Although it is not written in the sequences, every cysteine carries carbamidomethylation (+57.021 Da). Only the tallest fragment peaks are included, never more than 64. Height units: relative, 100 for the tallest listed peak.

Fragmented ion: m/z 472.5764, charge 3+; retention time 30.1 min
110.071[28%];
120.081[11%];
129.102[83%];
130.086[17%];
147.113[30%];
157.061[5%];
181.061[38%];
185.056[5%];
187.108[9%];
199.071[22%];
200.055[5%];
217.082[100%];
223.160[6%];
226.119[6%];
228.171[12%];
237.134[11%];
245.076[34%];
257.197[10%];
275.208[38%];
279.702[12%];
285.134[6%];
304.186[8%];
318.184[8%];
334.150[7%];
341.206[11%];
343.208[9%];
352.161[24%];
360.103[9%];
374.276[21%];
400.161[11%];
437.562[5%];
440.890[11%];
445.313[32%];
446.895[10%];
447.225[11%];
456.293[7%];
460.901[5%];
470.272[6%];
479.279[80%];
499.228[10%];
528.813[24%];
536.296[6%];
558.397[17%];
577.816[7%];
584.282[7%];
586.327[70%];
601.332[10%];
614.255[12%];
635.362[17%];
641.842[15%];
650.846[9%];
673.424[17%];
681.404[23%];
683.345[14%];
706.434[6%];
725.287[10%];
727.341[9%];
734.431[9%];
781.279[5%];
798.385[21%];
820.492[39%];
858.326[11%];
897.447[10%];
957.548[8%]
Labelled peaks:
mz,ion
147.113,y1
275.208,y2
374.276,y3
445.313,y4
223.160,y4^2+
558.397,y5
279.702,y5^2+
673.424,y6
820.492,y7
957.548,y8
479.279,y8^2+
528.813,y9^2+
586.327,y10^2+
650.846,y11^2+
245.076,b2
360.103,b3
858.326,b7
129.102,y1-H2O
130.086,y1-NH3
257.197,y2-H2O
470.272,y8-H2O^2+
577.816,y10-NH3^2+
641.842,y11-H2O^2+
725.287,b6-H2O
217.082,a2
228.171,int. VK
237.134,int. VH
285.134,int. HF
352.161,int. DVH
400.161,int. HFD
447.225,int. FDLA
499.228,int. DVHF
110.071,imm H
120.081,imm F
Putative IDs:
  DEDVHFDLAVKK - 0.99
Modifications: none
Chemical formula: C63H98N16O21
Calculated monoisotopic mass: 1414.7092 Da
Mass error: -1.3 ppm
Precursor neutral mass: 1414.707 Da
Order not shown by the fragments: none
Apparently also in the isolation window: HRELVVPQLPAR, 3+, precursor 472.28. Ions: y3 343.208, y4 456.293, b4 536.296, b5 635.362, y6 681.404, b6 734.431

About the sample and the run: The sample: run type: standard. Note that fragmentation was by HCD. Sample: chemically synthesised peptides.